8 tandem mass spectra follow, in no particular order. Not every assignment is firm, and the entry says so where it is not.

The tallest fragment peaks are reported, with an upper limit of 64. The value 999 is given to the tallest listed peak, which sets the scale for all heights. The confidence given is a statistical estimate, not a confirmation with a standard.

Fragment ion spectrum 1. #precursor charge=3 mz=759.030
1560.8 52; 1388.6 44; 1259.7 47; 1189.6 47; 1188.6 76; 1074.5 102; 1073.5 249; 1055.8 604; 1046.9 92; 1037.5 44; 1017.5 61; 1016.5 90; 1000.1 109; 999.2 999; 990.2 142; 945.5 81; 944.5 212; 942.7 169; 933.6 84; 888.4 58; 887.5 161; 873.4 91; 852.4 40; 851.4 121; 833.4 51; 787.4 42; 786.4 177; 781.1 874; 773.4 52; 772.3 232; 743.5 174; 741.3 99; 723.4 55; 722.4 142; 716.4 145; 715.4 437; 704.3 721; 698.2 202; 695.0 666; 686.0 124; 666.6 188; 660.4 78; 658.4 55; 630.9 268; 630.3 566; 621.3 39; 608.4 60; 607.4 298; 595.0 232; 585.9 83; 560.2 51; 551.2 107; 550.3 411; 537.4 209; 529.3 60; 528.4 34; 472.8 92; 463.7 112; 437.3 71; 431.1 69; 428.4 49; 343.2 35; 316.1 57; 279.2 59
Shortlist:
#1 (tmt)-IGEEQSAEDAEDGPPELLF | 99%
Ion assignments:
y2	279.2
y6	715.4
y8	887.5
y9	1016.5
b1	343.2
b3	529.3
b4	658.4
b5	786.4
b6	873.4
b6^2+	437.3
b7	944.5
b7^2+	472.8
b8	1073.5
b8^2+	537.4
b9	1188.6
b9^2+	595.0
b10	1259.7
b10^2+	630.3
b11	1388.6
b11^2+	695.0
b13	1560.8
b13^2+	781.1
b16^2+	942.7
b17^2+	999.2
b18^2+	1055.8
b9-H2O^2+	585.9
b10-H2O^2+	621.3
b11-H2O^2+	686.0
b12-H2O^2+	743.5
b16-H2O^2+	933.6
b17-H2O^2+	990.2
y6 13C	716.4
b5 13C	787.4
y8 13C	888.4
b7 13C	945.5
y9 13C	1017.5
b8 13C	1074.5
b9 13C	1189.6

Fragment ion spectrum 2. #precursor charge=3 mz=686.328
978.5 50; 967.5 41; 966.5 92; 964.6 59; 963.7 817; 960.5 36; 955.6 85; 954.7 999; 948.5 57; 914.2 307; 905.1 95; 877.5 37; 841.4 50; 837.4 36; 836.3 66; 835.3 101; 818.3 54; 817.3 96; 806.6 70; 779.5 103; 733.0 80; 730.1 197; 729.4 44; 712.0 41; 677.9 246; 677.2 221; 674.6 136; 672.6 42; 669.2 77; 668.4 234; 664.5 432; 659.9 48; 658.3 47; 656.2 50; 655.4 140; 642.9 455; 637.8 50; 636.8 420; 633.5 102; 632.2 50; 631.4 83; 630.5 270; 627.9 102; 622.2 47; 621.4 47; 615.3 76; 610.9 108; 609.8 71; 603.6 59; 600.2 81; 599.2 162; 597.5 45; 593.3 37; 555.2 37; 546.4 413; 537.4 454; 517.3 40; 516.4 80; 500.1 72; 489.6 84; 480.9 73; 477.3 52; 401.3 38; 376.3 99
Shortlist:
#1 (tmt)-STNSEETIEDEFNTVL | 90%
Ion assignments:
y5	593.3
y8	966.5
b6	877.5
b7	978.5
b8^2+	546.4
b9^2+	610.9
b10^2+	668.4
b14^2+	914.2
b15^2+	963.7
b7-H2O	960.5
b8-H2O^2+	537.4
b14-H2O^2+	905.1
b15-H2O^2+	954.7
y8 13C	967.5

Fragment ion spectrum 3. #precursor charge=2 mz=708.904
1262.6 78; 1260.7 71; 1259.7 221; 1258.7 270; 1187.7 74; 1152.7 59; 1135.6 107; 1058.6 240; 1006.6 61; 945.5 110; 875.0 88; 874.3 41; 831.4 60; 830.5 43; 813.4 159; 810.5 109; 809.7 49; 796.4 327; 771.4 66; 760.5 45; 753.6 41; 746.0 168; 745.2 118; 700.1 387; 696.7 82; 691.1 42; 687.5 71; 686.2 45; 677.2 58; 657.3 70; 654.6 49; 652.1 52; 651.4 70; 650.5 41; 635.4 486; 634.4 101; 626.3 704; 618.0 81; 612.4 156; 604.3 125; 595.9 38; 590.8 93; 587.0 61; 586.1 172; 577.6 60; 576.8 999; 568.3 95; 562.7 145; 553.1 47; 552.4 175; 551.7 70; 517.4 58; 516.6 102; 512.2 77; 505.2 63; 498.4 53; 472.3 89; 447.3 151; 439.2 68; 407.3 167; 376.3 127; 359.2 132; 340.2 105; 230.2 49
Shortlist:
#1 (tmt)-ELNARPLEVF | 99%
Ion assignments:
y5	604.3
y6	760.5
y7	831.4
y8	945.5
y9	1058.6
b1	359.2
b2	472.3
b4	657.3
b5	813.4
b8	1152.7
b8^2+	576.8
b9^2+	626.3
b3-H2O	568.3
b5-NH3	796.4
b7-NH3	1006.6
b8-NH3	1135.6
b5^2+ or y7-H2O^2+	407.3
p-H2O^2+	700.1

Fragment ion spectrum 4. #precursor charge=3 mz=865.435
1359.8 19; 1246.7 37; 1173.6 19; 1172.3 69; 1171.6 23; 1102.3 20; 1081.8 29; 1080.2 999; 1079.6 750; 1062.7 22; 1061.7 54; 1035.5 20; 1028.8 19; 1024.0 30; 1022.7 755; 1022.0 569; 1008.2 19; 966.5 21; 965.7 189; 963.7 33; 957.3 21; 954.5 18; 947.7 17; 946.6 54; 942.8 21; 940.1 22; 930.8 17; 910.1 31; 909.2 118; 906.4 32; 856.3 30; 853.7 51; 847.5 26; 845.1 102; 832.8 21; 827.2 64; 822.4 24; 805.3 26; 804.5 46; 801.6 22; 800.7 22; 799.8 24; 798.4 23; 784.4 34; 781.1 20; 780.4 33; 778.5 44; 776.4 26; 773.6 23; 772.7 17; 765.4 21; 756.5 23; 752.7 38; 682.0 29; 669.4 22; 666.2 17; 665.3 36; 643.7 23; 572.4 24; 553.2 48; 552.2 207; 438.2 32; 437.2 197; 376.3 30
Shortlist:
#1 (tmt)-ADAYFSPIHSQLEQLLDPSSF | 90%
Ion assignments:
y4	437.2
y5	552.2
y6	665.3
y7	778.5
y8	906.4
y9	1035.5
b13^2+	845.1
b14^2+	909.2
b15^2+	965.7
b16^2+	1022.0
b17^2+	1079.6
b19^2+	1171.6
y4 13C	438.2
y5 13C	553.2
y6 13C	666.2

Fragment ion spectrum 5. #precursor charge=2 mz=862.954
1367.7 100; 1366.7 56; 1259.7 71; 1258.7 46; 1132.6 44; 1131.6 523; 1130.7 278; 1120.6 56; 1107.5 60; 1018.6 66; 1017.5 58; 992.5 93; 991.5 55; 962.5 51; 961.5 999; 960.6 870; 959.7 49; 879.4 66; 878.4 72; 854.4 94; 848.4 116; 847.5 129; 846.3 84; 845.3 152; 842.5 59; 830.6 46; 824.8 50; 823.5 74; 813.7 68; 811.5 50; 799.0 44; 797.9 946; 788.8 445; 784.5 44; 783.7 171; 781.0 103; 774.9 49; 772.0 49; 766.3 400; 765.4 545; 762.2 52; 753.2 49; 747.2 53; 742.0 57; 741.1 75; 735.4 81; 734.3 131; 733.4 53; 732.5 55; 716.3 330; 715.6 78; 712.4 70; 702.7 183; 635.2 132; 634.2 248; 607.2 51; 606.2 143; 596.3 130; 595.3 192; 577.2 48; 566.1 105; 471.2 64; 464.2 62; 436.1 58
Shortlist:
#1 (tmt)-NDFQLIGIQDGYL | 99%
Ion assignments:
y5	595.3
y7	765.4
y8	878.4
y9	991.5
b3	606.2
b4	734.3
b5	847.5
b6	960.6
b7	1017.5
b8	1130.7
b9	1258.7
y5-H2O	577.2
b4-H2O	716.3
b3 13C	607.2
b4 13C	735.4

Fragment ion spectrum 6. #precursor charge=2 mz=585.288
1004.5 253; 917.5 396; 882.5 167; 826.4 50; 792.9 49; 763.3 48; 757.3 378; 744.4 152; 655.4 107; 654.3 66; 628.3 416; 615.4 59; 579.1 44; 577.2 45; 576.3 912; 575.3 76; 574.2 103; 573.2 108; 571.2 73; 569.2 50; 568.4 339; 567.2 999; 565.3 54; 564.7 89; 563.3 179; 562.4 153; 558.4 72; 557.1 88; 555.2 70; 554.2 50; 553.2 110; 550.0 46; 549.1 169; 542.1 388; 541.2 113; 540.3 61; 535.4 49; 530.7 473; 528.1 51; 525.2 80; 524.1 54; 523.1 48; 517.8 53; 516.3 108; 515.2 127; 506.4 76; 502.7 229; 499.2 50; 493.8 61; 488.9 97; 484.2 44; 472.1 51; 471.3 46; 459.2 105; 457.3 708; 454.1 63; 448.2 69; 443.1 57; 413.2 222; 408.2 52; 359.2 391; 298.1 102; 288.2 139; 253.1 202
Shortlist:
#1 (tmt)-EGVIEC(cam)SF | 99%
Ion assignments:
y2	253.1
y3	413.2
y4	542.1
y5	655.4
b1	359.2
b3	515.2
b4	628.3
b5	757.3
b6	917.5
b7	1004.5
y4-H2O	524.1
p-H2O^2+	576.3

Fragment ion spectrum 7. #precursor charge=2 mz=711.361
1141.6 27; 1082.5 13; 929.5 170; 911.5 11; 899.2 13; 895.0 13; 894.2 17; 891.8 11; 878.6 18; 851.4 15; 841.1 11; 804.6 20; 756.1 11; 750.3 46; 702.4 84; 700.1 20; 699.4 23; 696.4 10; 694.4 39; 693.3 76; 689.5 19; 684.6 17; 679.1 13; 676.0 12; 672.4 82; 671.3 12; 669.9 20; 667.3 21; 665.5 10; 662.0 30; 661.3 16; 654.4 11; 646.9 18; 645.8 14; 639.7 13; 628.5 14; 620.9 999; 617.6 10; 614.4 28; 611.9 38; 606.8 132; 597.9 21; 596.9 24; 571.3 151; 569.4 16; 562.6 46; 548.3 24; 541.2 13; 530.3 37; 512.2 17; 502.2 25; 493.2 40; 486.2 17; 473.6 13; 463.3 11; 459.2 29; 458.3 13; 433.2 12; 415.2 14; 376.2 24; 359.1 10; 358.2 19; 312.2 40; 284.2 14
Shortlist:
#1 (tmt)-LVETPC(cam)PDVY | 70%
#2 other | 30%
Ion assignments:
y4	493.2
y6	750.3
b3	571.3
b4	672.4
b6	929.5
b8	1141.6
p-H2O^2+	702.4

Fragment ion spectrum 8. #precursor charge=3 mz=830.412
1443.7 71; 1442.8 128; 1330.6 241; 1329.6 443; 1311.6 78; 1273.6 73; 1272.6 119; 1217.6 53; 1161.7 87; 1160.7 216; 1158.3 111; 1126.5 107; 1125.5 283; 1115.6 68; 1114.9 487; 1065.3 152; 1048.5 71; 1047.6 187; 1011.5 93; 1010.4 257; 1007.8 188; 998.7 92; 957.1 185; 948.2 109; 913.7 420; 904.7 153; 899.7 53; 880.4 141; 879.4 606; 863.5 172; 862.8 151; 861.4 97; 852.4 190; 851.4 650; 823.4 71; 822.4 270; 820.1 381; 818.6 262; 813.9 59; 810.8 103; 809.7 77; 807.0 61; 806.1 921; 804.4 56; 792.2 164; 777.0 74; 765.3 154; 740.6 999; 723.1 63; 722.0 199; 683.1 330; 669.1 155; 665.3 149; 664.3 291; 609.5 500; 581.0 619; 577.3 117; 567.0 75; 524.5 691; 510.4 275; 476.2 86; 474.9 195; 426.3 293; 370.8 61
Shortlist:
#1 (tmt)-HLEGGQPVIGFDMGGTSTDVSR | 99%
Ion assignments:
y4	476.2
y5	577.3
y6	664.3
y7	765.3
y8	822.4
y9	879.4
y10	1010.4
y11	1125.5
y12	1272.6
y13	1329.6
y14	1442.8
y14^2+	722.0
y16^2+	820.1
b6	851.4
b6^2+	426.3
b7^2+	474.9
b8	1047.6
b8^2+	524.5
b9	1160.7
b9^2+	581.0
b10	1217.6
b11^2+	683.1
b12^2+	740.6
b13^2+	806.1
b15^2+	862.8
b16^2+	913.7
b17^2+	957.1
b18^2+	1007.8
b19^2+	1065.3
b20^2+	1114.9
b21^2+	1158.3
y8-H2O	804.4
y9-H2O	861.4
y13-H2O	1311.6
b16-H2O^2+	904.7
b17-H2O^2+	948.2
b18-H2O^2+	998.7
b10^2+ or b3	609.5
y8 13C	823.4
b6 13C	852.4
y9 13C	880.4
y10 13C	1011.5
b8 13C	1048.5
y11 13C	1126.5
b9 13C	1161.7
y12 13C	1273.6
y13 13C	1330.6
y14 13C	1443.7

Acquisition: Species sampled: Rattus norvegicus. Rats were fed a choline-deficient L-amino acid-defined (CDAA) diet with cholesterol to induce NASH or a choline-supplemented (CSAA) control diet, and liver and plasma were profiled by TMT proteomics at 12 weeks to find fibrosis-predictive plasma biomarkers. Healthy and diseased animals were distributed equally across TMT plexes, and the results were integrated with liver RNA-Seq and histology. Sample details: strain: Han Wistar (RjHan:WI); time: 12 weeks on diet; diet: CDAA and CSAA animals mixed in one TMT plex. Peptides were generated by digestion with trypsin. Spectra were acquired by CID fragmentation; the instrument was Orbitrap Fusion Lumos. Fragments were measured at unit resolution, so match them within 0.5 m/z.